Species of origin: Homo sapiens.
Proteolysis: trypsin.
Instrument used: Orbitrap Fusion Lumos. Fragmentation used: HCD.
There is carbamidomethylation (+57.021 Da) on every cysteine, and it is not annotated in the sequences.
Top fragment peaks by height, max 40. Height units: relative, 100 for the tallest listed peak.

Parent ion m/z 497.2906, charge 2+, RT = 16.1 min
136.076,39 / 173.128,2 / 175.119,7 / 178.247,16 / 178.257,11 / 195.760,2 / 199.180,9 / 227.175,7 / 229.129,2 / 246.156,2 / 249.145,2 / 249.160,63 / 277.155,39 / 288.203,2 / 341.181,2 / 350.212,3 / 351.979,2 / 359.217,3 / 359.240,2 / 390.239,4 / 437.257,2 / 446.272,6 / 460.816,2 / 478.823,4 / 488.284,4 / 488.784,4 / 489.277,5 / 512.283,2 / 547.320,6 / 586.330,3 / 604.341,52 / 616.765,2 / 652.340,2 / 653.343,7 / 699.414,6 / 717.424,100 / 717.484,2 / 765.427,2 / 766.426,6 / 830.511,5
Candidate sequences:
  YLLGTSLAR 99%
PTMs: none
Chemical formula: C45H76N12O13
Error: +1.2 ppm
Precursor neutral mass: 992.567 Da
Residues whose order the peaks leave open: none
Assignments: y1 = 175.119; y2 = 246.156; y3 = 359.240; y4 = 446.272; y5 = 547.320; y6 = 604.341; y7 = 717.424; y7^2 = 359.217; y8 = 830.511; b2 = 277.155; b3 = 390.239; y2-NH3 = 229.129; y6-H2O = 586.330; y7-H2O = 699.414; y7-H2O^2 = 350.212; a2 = 249.160; parent-H2O^2 = 488.284; int(LL-CO) = 199.180; int(LL) = 227.175; imm. Y = 136.076; parent-H2O^2 13C = 488.784